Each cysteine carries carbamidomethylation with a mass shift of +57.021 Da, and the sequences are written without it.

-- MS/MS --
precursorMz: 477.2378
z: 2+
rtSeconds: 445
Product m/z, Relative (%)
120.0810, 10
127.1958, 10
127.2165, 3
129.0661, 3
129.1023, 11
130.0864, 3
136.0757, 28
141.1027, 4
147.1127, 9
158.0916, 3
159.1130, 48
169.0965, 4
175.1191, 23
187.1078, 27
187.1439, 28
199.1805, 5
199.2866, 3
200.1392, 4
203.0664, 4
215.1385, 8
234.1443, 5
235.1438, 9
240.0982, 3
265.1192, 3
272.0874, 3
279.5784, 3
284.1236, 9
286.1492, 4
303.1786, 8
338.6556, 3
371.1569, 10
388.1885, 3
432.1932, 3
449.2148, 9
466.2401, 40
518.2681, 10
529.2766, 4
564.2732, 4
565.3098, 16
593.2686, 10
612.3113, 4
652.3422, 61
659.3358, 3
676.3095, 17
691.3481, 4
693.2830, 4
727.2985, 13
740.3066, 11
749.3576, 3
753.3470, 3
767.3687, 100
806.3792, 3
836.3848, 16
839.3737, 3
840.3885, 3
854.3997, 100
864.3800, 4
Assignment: VSDSVYQR (99%)
Modified residues: none
Calculated monoisotopic mass: 952.4614 Da
Error: -0.4 ppm
Explained intensity: 69%
Bonds covered: 7 of 7
Explained peaks: {"854.3997": "y(7)", "767.3687": "y(6)", "652.3422": "y(5)", "159.1130": "a(2)", "466.2401": "y(3)", "136.0757": "Imm-Y", "187.1078": "b(2)", "175.1191": "y(1)", "565.3098": "y(4)", "836.3848": "y(7)-18", "371.1569": "b(4)-18", "449.2148": "y(3)-17", "284.1236": "b(3)-18", "303.1786": "y(2)", "203.0664": "internal SD", "286.1492": "y(2)-17", "169.0965": "b(2)-18", "749.3576": "y(6)-18", "158.0916": "y(1)-17"}

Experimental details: Digestion was done with trypsin. Frag. method: HCD.